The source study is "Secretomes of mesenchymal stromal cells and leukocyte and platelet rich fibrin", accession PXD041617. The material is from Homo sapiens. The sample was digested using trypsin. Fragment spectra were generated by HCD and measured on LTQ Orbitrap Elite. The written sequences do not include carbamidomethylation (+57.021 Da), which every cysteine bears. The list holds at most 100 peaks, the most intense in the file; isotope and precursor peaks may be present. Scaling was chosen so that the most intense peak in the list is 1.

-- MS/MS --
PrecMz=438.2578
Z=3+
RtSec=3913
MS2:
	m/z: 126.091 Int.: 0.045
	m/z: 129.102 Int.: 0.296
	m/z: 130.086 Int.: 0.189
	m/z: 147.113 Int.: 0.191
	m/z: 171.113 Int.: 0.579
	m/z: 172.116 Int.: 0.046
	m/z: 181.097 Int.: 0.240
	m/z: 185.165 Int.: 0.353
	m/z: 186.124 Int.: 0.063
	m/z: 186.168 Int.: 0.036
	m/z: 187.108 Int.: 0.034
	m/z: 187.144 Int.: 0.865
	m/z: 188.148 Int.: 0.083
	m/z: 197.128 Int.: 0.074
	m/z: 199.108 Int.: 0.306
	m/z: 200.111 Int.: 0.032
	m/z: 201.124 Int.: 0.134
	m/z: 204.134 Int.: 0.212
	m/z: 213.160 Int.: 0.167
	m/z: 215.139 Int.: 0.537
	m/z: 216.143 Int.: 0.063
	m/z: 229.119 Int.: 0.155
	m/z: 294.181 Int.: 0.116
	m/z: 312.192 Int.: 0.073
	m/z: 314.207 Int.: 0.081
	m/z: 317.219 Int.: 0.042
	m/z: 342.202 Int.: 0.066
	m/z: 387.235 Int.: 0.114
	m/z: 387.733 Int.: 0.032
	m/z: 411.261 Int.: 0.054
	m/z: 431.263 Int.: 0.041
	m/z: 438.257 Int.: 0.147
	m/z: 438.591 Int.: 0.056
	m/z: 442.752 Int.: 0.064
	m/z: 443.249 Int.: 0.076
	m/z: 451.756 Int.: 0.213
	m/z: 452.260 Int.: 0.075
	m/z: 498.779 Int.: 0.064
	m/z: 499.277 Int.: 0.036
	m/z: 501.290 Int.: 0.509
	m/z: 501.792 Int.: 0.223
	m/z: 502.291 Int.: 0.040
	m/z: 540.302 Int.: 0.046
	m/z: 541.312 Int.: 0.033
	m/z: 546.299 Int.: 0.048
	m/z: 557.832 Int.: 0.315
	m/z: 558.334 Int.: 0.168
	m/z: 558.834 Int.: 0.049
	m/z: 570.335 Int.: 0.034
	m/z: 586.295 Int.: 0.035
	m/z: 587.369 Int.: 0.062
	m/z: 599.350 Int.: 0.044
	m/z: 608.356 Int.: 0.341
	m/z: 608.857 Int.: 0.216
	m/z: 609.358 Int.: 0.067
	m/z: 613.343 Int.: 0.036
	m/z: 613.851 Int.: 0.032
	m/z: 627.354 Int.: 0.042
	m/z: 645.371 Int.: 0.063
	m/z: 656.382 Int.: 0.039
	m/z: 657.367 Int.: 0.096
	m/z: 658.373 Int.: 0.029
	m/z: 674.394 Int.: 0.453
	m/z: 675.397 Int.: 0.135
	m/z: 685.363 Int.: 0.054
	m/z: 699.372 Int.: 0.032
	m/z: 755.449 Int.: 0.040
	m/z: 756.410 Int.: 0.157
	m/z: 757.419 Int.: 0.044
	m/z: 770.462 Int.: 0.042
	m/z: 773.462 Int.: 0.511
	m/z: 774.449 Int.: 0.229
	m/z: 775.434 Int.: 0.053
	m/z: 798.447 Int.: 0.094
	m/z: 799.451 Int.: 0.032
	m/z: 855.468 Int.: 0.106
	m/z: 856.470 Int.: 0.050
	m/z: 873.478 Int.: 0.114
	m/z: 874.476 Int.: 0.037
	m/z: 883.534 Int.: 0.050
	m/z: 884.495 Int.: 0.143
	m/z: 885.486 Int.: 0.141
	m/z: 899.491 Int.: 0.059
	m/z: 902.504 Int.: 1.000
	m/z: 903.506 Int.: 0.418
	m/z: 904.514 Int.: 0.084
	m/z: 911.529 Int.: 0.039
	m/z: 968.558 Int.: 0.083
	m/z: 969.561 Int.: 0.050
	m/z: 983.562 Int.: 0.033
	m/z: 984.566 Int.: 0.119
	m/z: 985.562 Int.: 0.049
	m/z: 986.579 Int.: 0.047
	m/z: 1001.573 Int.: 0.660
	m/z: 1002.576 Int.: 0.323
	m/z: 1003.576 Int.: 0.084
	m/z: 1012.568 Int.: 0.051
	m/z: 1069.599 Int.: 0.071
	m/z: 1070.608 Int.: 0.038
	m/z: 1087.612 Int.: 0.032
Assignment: PTLVEVSRNLGK
Probability correct: 0.99
Modifications: none | Chemical formula: C57H101N17O18 | Theoretical neutral mass: 1311.7510 Da | Precursor error: +0.4 ppm | Cleavages seen: 11 of 11 | Protein's organism: Homo sapiens | Cleavage: one end was not made by the enzyme | Order taken from the database: none
Annotated peaks:
129.102: y1-18
130.086: y1-17
147.113: y1
171.113: a2
172.116: a2 isotope
181.097: b2-18
185.165: LV-28 internal
186.124: y2-18
186.168: LV-28 internal isotope
187.108: y2-17
187.144: TL-28 internal
188.148: TL-28 internal isotope
197.128: TL-18 internal
199.108: b2
200.111: b2 isotope
201.124: VE-28 internal
204.134: y2
213.160: LV internal
215.139: TL internal
216.143: TL internal isotope
229.119: VE internal
294.181: y5^2
312.192: b3
314.207: TLV internal
317.219: y3
342.202: LVE internal
387.235: y7^2
387.733: y7^2 isotope
411.261: b4
431.263: y4
438.257: p^3
438.591: p^3 isotope
442.752: y8-18^2
443.249: TLVE internal
451.756: y8^2
452.260: y8^2 isotope
498.779: b9^2
499.277: b9^2 isotope
501.290: y9^2
501.792: y9^2 isotope
502.291: y9^2 2nd isotope
540.302: b5
557.832: y10^2
558.334: y10^2 isotope
558.834: y10^2 2nd isotope
570.335: y5-17
599.350: y11-18^2
608.356: y11^2
608.857: y11^2 isotope
609.358: y11^2 2nd isotope
656.382: y6-18
657.367: y6-17
658.373: y6-17 isotope
674.394: y6
675.397: y6 isotope
755.449: y7-18
773.462: y7
884.495: y8-18
885.486: y8-17
902.504: y8
903.506: y8 isotope
904.514: y8 2nd isotope
983.562: y9-18
1001.573: y9
1002.576: y9 isotope
1003.576: y9 2nd isotope